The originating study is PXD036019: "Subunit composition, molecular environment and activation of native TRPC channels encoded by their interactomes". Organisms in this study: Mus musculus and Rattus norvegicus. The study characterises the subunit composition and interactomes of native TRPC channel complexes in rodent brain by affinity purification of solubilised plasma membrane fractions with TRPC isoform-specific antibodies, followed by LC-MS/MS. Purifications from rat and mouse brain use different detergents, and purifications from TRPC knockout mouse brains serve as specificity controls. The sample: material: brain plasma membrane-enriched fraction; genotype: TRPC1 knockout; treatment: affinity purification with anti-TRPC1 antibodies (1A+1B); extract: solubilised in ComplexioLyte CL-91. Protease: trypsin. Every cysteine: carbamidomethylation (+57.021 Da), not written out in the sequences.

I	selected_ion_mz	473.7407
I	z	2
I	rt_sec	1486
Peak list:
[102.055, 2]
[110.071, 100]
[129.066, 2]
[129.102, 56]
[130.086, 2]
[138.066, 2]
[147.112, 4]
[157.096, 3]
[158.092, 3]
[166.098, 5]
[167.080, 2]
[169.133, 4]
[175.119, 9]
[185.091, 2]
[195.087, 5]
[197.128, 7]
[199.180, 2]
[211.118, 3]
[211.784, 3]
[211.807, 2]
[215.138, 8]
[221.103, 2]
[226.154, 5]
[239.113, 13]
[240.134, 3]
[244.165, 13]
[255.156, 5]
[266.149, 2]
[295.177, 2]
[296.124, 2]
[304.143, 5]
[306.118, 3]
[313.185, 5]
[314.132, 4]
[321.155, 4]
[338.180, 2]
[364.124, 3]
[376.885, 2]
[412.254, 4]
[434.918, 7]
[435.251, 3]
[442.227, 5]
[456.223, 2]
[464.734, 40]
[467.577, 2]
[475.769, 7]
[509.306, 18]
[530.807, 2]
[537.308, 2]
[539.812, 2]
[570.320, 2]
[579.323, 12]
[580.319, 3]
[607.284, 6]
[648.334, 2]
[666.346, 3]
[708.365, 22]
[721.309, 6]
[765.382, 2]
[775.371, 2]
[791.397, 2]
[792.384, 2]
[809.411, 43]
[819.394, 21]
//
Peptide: HTELQYR
Certainty: confident
Lower-ranked matches: none close
Modified residues: none | Formula: C41H63N13O13 | Explained intensity: 50% | Backbone bonds with an ion: 5 of 6 | Observed mass: 945.467 Da
Fragment assignments: 102.06 is Imm-E; 110.07 is Imm-H; 158.09 is y1-NH3+; 175.12 is y1+; 211.12 is a2+; 221.10 is b2-H2O+; 239.11 is b2+; 321.16 is y2-NH3+; 338.18 is y2+; 464.73 is parent-H2O++; 579.32 is y4+; 580.32 is y4+ 13C; 708.37 is y5+; 791.40 is y6-H2O+; 792.38 is y6-NH3+; 809.41 is y6+